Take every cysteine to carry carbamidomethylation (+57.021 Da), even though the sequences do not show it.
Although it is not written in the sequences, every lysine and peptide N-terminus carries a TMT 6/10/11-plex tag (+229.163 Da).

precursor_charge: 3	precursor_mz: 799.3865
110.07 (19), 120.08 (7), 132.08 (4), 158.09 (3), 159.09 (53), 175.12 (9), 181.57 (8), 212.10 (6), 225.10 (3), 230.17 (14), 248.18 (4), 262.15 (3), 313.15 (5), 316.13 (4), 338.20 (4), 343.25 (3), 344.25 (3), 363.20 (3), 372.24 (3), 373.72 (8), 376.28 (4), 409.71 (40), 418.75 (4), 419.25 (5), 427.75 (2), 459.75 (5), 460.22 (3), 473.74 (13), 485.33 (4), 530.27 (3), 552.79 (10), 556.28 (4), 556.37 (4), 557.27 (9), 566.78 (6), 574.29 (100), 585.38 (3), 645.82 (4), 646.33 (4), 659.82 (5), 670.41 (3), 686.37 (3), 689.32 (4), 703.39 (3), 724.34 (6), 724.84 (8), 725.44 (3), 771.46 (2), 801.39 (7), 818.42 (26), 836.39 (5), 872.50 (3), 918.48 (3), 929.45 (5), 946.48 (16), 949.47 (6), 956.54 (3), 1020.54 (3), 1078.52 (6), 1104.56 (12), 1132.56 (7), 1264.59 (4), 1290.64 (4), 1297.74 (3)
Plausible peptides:
#1 RTSEDQWWELFDPNTSR [0.99]
PTMs: only the fixed ones
Precursor mass error: -0.8 ppm
Explained intensity: 75%
Cleavages seen: 12 of 16
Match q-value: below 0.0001
Protein's organism: Mus musculus
Observed mass: 2395.138 Da
Order not shown by the fragments: R1-E4, P13-N14
Assignments:
175.12: y1
262.15: y2
363.20: y3
574.29: y5
689.32: y6
836.39: y7
949.47: y8
1078.52: y9
1264.59: y10
703.39: b4
818.42: b5
409.71: b5^2+
946.48: b6
473.74: b6^2+
1132.56: b7
566.78: b7^2+
659.82: b8^2+
724.34: b9^2+
158.09: y1-17
460.22: y4-17
556.28: y5-18
557.27: y5-17
686.37: b4-17
801.39: b5-17
929.45: b6-17
918.48: a6
1104.56: a7
212.10: int(PN)
313.15: int(PNT)
316.13: int(WE)
120.08: imm(F)
159.09: imm(W)
230.17: cleaved tag
724.84: b9^2+ isotope

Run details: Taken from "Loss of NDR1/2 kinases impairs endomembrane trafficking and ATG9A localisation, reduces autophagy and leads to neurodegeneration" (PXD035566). The origin of the sample is Mus musculus. Experimental condition: strain: C57BL/6J background; material: hippocampus; time: postnatal day 20; extract: total proteome (phospho-enrichment flow-through), high-pH reversed-phase fraction; tmt mix: 5 control and 5 Ndr1/2 double knockout hippocampi; fraction: high-pH fraction 4. Proteolysis: trypsin. Recorded with HCD fragmentation (instrument: Orbitrap Eclipse).